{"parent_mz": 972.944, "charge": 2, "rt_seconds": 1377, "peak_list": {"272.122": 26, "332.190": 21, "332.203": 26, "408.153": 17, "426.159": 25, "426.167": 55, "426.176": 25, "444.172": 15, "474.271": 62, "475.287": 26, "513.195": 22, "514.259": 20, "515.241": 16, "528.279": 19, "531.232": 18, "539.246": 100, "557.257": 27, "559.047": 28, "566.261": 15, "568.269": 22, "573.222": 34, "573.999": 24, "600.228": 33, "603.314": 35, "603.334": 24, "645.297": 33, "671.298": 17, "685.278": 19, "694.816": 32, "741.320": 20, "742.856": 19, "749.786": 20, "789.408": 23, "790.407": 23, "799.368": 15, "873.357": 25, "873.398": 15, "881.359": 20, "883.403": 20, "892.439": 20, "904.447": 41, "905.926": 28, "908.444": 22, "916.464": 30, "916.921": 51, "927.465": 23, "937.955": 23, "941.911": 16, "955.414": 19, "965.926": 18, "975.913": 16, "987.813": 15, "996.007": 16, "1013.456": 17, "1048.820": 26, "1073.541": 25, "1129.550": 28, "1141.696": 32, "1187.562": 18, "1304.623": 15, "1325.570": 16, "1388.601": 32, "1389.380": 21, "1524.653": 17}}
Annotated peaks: y(3) +KNA 332.190, y(5) +AA 474.271, y(6) +E 603.314, y(8) +SV 789.408, y(9) +D 904.447, y(12) +GPA 1129.550, y(15)^2+ +SDG 694.816, b(4) 444.172, b(5) +L 557.257, b(9) 873.357, y(16)-17^2+ 742.856, b(4)-18 426.159, b(5)-18 539.246, b(16)-18 1524.653, internal EAA 272.122, y(8) M+1 790.407
Putative peptide: [+42.0106]-AENSLSDGGPADSVEAAKNA (good)
Modifications: acetylation on the N-terminus
Molecular formula: C78H125N23O35
Calculated mass: 1943.8708 Da
Explained intensity: 32%
Organism: Mus musculus
Order not fixed by the main ion series: A1-S4, S6-G8, P10-A11, S13-V14, K18-A20

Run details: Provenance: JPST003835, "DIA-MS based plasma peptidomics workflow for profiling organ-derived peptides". Origin (species): Mus musculus. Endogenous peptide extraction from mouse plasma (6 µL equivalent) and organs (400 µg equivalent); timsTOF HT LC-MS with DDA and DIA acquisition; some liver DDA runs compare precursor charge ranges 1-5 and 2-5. The sample: material: liver; extract: endogenous peptide extract. Keep in mind that nobody digested this sample with a protease before measuring it. Instrument for these spectra: timsTOF HT.